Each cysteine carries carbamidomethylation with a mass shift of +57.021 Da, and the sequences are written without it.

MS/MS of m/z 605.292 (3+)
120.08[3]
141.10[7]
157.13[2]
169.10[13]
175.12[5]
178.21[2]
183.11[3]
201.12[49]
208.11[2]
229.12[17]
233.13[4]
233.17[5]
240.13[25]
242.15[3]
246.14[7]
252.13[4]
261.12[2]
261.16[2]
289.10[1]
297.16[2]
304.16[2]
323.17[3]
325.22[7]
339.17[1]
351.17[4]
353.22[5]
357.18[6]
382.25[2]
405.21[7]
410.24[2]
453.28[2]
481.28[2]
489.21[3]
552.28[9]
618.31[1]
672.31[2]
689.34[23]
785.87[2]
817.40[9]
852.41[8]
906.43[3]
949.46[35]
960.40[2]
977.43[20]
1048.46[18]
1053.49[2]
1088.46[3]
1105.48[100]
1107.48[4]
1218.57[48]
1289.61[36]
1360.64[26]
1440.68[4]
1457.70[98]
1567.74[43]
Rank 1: DLQPAALGACQHFTER
Confidence: 99%
Calculated mass: 1812.8577 Da | Bond coverage: 14 of 15 | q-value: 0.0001 | Source protein: T-complex protein 1 subunit eta (LOC113507248, A0A7E5WZQ1) | Location: 336-351 | Protein's organism: Trichoplusia ni | Residues whose order the peaks leave open: D1-L2
Labelled peaks:
| m/z | ion |
|---|---|
| 1105.48 | y9 |
| 1457.70 | y13 |
| 201.12 | a2 |
| 1218.57 | y10 |
| 1567.74 | y14-H2O |
| 1289.61 | y11 |
| 1360.64 | y12 |
| 240.13 | internal PAA |
| 689.34 | y5 |
| 977.43 | y7 |
| 1048.46 | y8 |
| 229.12 | b2 |
| 169.10 | internal PA |
| 552.28 | y4 |
| 817.40 | y6 |
| 141.10 | internal PA-CO |
| 405.21 | y3 |
| 357.18 | b3 |
| 175.12 | y1 |
| 353.22 | internal PAAL |
| 1440.68 | y13-NH3 |
| 1088.46 | y9-NH3 |
| 489.21 | y7²⁺ |
| 120.08 | F immonium |
| 242.15 | internal LQ |
| 960.40 | y7-NH3 |
| 410.24 | internal LQPA |
| 481.28 | internal PAALGA |
| 672.31 | y5-NH3 |
| 297.16 | internal QPA |
| 304.16 | y2 |
| 339.17 | b3-H2O |
| 289.10 | internal CQ |

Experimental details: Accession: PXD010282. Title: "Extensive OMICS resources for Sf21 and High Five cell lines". The study's record names Spodoptera frugiperda and Trichoplusia ni. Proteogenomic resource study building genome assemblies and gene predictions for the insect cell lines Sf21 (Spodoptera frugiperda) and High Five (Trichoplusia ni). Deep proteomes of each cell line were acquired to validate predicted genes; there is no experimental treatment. Conditions of this sample: strain: High Five; material: cells; extract: tryptic peptides, high pH reversed-phase prefractionated; method: MaxQuant Andromeda peak list, HCD FTMS. The digesting enzyme was trypsin. Charge deconvolution was applied to those fragments whose charge was readable.